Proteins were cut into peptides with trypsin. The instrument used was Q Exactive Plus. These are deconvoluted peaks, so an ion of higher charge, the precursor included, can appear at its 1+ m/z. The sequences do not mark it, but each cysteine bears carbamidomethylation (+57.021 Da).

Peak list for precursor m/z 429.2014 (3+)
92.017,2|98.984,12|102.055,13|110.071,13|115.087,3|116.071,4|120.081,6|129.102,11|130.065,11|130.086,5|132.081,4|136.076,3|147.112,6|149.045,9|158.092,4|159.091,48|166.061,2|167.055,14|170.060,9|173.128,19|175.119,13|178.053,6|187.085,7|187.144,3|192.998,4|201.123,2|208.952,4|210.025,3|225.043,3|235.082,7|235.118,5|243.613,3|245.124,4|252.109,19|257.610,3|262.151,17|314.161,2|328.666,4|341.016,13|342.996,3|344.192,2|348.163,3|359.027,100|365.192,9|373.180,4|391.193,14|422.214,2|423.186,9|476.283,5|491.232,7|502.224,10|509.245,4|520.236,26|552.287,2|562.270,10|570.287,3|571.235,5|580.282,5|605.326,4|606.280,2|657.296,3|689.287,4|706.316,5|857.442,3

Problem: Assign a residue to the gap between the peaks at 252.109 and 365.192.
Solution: Gap 113.083: leucine or isoleucine (L/I), residue mass 113.084.

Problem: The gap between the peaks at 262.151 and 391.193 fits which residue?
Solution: A residue mass of 129.043, that of glutamine (Q) with deamidation, matches the observed gap of 129.042.

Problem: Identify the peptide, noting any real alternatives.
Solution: NHLGSAWEQ(deam)SR, probability 99%

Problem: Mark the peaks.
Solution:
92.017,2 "unassigned"|98.984,12 "unassigned"|102.055,13 "immonium E"|110.071,13 "immonium H"|115.087,3 "unassigned"|116.071,4 "unassigned"|120.081,6 "unassigned"|129.102,11 "unassigned"|130.065,11 "unassigned"|130.086,5 "unassigned"|132.081,4 "unassigned"|136.076,3 "unassigned"|147.112,6 "unassigned"|149.045,9 "unassigned"|158.092,4 "y(1)-17"|159.091,48 "immonium W"|166.061,2 "unassigned"|167.055,14 "unassigned"|170.060,9 "unassigned"|173.128,19 "unassigned"|175.119,13 "y(1)"|178.053,6 "unassigned"|187.085,7 "unassigned"|187.144,3 "unassigned"|192.998,4 "unassigned"|201.123,2 "unassigned"|208.952,4 "unassigned"|210.025,3 "unassigned"|225.043,3 "unassigned"|235.082,7 "b(2)-17"|235.118,5 "unassigned"|243.613,3 "unassigned"|245.124,4 "y(2)-17"|252.109,19 "b(2)"|257.610,3 "unassigned"|262.151,17 "y(2)"|314.161,2 "unassigned"|328.666,4 "unassigned"|341.016,13 "unassigned"|342.996,3 "unassigned"|344.192,2 "unassigned"|348.163,3 "b(3)-17"|359.027,100 "unassigned"|365.192,9 "b(3)"|373.180,4 "y(3)-18"|391.193,14 "y(3)"|422.214,2 "b(4)"|423.186,9 "unassigned"|476.283,5 "unassigned"|491.232,7 "b(5)-18"|502.224,10 "y(4)-18"|509.245,4 "b(5)"|520.236,26 "y(4)"|552.287,2 "a(6)"|562.270,10 "b(6)-18"|570.287,3 "unassigned"|571.235,5 "unassigned"|580.282,5 "b(6)"|605.326,4 "unassigned"|606.280,2 "unassigned"|657.296,3 "unassigned"|689.287,4 "y(5)-17"|706.316,5 "y(5)"|857.442,3 "unassigned"

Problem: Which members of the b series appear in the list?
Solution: b2, b3, b4, b5 and b6.

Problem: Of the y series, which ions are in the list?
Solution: y1, y2, y3, y4 and y5.